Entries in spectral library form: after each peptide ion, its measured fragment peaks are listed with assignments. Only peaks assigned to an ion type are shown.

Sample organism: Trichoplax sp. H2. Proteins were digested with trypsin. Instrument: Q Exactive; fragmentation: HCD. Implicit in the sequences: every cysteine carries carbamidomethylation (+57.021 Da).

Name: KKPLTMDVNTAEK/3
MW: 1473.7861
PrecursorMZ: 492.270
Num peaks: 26
102.055 11 immonium E
104.053 18 immonium M
129.102 100 b2^2
130.086 12 y1-17
145.097 5 internal TA-28
147.113 17 y1
173.092 3 internal TA
183.149 6 internal PL-28
211.144 4 internal PL
215.137 5 internal LT
216.098 4 internal NT
240.171 4 b2-17
258.144 5 y2-18
275.689 3 b5-18^2
276.154 4 y2
294.182 4 internal PLT-18
312.190 5 internal PLT
347.192 5 y3
399.211 4 b7-17^2
448.239 16 y4
545.258 3 y5-17
562.282 22 y5
568.376 3 b5
661.345 10 y6
776.380 21 y7
907.411 3 y8
Probability correct: 0.99

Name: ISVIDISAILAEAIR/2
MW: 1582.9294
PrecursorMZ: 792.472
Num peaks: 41
157.133 3 internal AI-28
159.112 7 internal SV-28
173.128 10 a2
175.118 19 y1
183.112 14 b2-18
185.128 8 internal AI
185.164 13 internal VI-28
187.107 9 internal SV
199.179 2 internal IL-28
201.122 31 b2
202.128 2 b2 iso1
213.157 5 internal VI
227.174 2 internal IL
229.117 8 internal ID
272.158 2 internal ISA
282.180 85 b3-18
288.201 7 y2
298.137 2 internal DIS-18
300.191 29 b3
316.149 2 internal DIS
328.186 17 internal VID
342.201 4 internal IDI
359.238 16 y3
385.279 10 a4
413.273 10 b4
415.217 19 internal SVID
441.271 2 internal VIDI
488.279 11 y4
510.288 23 b5-18
528.300 14 b5
559.318 31 y5
672.401 40 y6
710.398 2 b7-18
785.486 32 y7
856.520 34 y8
912.543 2 b9
943.552 100 y9
1056.637 28 y10
1171.662 81 y11
1284.750 42 y12
1383.809 3 y13
Probability correct: 0.99

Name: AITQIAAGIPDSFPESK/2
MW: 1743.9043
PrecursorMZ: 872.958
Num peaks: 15
130.085 8 y1-17
157.133 39 a2
185.129 16 b2
230.113 59 internal TQ
234.145 9 y2
343.198 13 internal ITQ
396.224 19 b4-18
414.235 40 b4
460.241 63 y4
694.340 10 y6
726.414 12 b8
906.411 100 y8
1076.528 19 y10
1147.558 18 y11
1218.598 37 y12
Probability correct: 0.99

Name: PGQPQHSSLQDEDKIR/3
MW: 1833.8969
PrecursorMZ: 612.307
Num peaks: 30
127.087 8 a2
155.081 36 b2
175.119 38 y1
226.118 29 internal QP
255.145 30 a3
266.124 9 internal QH
283.140 100 b3
288.200 5 y2
363.178 5 internal PQH
366.675 6 b7^2
388.199 9 y6^2
401.186 8 b8-18^2
410.191 7 b8^2
416.297 37 y3
443.718 5 y7-17^2
491.226 9 b5-17
530.757 7 b10^2
531.328 19 y4
606.634 22 precursor-17^3
660.365 19 y5
664.335 27 y11^2
719.851 19 y12-17^2
767.886 25 y13-18^2
775.397 44 y6
776.884 72 y13^2
832.405 11 y14-17^2
869.423 8 y15^2
903.451 18 y7
1103.567 18 y9
1190.599 22 y10
Probability correct: 0.99